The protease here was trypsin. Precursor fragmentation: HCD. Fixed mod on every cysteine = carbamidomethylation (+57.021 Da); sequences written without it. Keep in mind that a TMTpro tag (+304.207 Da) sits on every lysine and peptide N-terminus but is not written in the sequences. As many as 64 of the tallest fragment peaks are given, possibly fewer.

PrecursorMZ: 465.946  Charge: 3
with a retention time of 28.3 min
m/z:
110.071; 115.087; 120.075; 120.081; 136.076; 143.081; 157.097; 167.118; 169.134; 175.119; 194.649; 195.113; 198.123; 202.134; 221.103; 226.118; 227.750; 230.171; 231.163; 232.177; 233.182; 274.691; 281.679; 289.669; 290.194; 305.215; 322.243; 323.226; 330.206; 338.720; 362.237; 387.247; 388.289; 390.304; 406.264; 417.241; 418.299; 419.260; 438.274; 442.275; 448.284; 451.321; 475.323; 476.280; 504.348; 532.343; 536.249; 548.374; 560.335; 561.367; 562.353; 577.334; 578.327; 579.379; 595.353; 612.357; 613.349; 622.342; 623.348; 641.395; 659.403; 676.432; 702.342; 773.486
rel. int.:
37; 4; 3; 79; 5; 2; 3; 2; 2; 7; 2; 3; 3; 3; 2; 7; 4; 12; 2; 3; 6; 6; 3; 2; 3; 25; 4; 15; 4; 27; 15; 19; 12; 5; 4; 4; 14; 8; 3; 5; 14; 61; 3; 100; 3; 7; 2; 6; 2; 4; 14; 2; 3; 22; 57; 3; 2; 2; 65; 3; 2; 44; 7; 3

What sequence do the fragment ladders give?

With a charge of 3+, the precursor at m/z 465.946 amounts to 1394.816 Da as a neutral molecule.

y ladder, starting at 19.018 for water plus a proton, read from the C-terminus:
y1 451.321: +432.303 = K(+304.21)
y2 579.379: +128.058 = Q
y3 676.432: +97.053 = P
y4 773.486: +97.054 = P
Delta mass, final y ion to intact peptide (MH+): 622.34 = a gap (residues unknown)

The b ladder begins at 1.007 (a proton) and is read from the N-terminus:
b1 362.237: +361.230 = G with the terminal +304.21
b2 476.280: +114.043 = N
b3 623.348: +147.068 = F

Answer: the peptide is GNFPPQK, with calculated mass 1394.817 Da.

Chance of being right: 99%
Assignments:
451.32  y1+
579.38  y2+
290.19  y2++
676.43  y3+
338.72  y3++
773.49  y4+
387.25  y4++
362.24  b1+
476.28  b2+
623.35  b3+
561.37  y2-H2O+
562.35  y2-NH3+
281.68  y2-NH3++
659.40  y3-NH3+
330.21  y3-NH3++
448.28  a2+
595.35  a3+
167.12  internal PP-CO
195.11  internal PP
198.12  internal PQ-CO
226.12  internal PQ
120.08  imm(F)
305.22  cleaved tag